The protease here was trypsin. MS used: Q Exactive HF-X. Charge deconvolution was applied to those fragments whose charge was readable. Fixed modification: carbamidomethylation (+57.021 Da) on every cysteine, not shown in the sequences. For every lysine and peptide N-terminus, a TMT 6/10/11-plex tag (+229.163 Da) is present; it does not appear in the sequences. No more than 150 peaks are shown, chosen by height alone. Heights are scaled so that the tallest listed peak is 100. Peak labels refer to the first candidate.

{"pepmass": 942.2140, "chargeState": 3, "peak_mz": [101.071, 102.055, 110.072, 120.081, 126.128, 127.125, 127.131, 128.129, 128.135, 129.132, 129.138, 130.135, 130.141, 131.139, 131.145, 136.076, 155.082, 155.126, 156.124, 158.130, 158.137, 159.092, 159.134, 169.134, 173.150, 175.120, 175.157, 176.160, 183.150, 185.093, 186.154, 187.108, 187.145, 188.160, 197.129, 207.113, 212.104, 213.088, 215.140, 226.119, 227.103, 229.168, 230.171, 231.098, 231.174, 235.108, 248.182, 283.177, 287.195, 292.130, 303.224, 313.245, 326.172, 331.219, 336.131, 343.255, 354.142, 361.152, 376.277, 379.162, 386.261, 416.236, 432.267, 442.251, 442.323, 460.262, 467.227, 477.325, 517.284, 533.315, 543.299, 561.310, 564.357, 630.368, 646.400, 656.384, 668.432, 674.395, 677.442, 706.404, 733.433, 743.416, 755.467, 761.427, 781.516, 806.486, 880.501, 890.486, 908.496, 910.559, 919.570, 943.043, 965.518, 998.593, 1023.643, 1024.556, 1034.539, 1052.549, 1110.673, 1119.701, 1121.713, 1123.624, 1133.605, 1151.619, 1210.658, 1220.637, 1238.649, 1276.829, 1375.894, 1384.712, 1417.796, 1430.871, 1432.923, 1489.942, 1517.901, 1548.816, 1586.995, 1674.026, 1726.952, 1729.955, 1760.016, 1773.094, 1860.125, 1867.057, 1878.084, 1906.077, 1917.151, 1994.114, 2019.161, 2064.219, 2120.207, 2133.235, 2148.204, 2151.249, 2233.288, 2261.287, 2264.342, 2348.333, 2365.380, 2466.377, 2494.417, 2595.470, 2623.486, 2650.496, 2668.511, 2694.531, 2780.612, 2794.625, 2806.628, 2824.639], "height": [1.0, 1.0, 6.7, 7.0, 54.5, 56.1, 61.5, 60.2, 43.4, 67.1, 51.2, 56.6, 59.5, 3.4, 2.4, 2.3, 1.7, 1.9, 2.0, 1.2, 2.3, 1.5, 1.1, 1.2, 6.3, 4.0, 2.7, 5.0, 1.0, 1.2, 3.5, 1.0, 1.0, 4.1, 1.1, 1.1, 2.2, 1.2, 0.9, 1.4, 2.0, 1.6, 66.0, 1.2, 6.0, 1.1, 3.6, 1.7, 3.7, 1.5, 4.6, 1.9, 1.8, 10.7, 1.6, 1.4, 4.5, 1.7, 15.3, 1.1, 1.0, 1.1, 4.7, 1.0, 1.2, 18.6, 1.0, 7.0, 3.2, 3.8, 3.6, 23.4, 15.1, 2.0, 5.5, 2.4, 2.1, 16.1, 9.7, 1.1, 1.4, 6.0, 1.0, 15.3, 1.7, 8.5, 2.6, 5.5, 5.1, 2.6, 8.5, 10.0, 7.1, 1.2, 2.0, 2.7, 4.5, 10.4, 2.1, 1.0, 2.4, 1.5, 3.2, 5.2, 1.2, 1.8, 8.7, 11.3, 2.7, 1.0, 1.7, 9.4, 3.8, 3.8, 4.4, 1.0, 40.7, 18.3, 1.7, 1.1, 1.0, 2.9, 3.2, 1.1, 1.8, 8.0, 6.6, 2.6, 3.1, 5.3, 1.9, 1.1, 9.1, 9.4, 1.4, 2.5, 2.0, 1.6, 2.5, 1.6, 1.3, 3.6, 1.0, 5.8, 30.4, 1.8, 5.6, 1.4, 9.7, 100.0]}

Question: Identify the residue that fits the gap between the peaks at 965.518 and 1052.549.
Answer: The observed gap, 87.031, agrees with the residue mass of serine (S), 87.032.

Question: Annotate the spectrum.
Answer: 376.277 [y1 +K]; 477.325 [y2 +T]; 564.357 [y3 +S]; 677.442 [y4 +I]; 806.486 [y5 +E]; 919.570 [y6 +L]; 1276.829 [y7 +K]; 1375.894 [y8 +V]; 1432.923 [y9 +G]; 1489.942 [y10 +G]; 1586.995 [y11 +P]; 1674.026 [y12 +S]; 1773.094 [y13 +V]; 1860.125 [y14 +S]; 1917.151 [y15 +G]; 2064.219 [y16 +F]; 2151.249 [y17 +S]; 2264.342 [y18 +I]; 2365.380 [y19 +T]; 2494.417 [y20 +E]; 331.219 [b1 +T]; 460.262 [b2 +E]; 561.310 [b3 +T]; 674.395 [b4 +I]; 761.427 [b5 +S]; 908.496 [b6 +F]; 965.518 [b7 +G]; 1052.549 [b8 +S]; 1151.619 [b9 +V]; 1238.649 [b10 +S]; 1548.816 [b14]; 1906.077 [b15 +K]; 2019.161 [b16 +L]; 2148.204 [b17 +E]; 2261.287 [b18 +I]; 2348.333 [b19 +S]; 2133.235 [y17-H2O]; 442.251 [b2-H2O]; 543.299 [b3-H2O]; 656.384 [b4-H2O]; 743.416 [b5-H2O]; 890.486 [b6-H2O]; 1034.539 [b8-H2O]; 1133.605 [b9-H2O]; 1220.637 [b10-H2O]; 303.224 [a1]; 432.267 [a2]; 533.315 [a3]; 646.400 [a4]; 733.433 [a5]; 880.501 [a6]; 1024.556 [a8]; 1123.624 [a9]; 1210.658 [a10]; 1878.084 [a15]; 2120.207 [a17]; 2233.288 [a18]; 2824.639 [precursor]; 155.082 [internal PG]; 185.093 [internal SP]; 187.108 [internal SV]; 187.145 [internal TI-CO]; 197.129 [internal TI-H2O]; 207.113 [internal SF-CO]; 212.104 [internal PGG]; 213.088 [internal ET-H2O]; 215.140 [internal TI]; 231.098 [internal ET]; 235.108 [internal SF]; 292.130 [internal SFG]; 379.162 [internal SFGS]; 668.432 [internal PGGVK]; 781.516 [internal PGGVKL]; 102.055 [immonium E]; 120.081 [immonium F]; 230.171 [whole tag]; 126.128 [tag reporter]; 127.125 [tag reporter]; 127.131 [tag reporter]; 128.129 [tag reporter]; 128.135 [tag reporter]; 129.132 [tag reporter]; 129.138 [tag reporter]; 130.135 [tag reporter]; 130.141 [tag reporter]; 131.139 [tag reporter]; 131.145 [tag reporter]; 231.174 [whole tag iso1]

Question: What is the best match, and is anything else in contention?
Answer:
  TETISFGSVSPGGVKLEISTK - 0.99

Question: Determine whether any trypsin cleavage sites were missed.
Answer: Cleavage did not occur after K15; the total is 1.

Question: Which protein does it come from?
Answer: Band 4.1-like protein 3 (EPB41L3, Q9Y2J2), residues 953 to 973.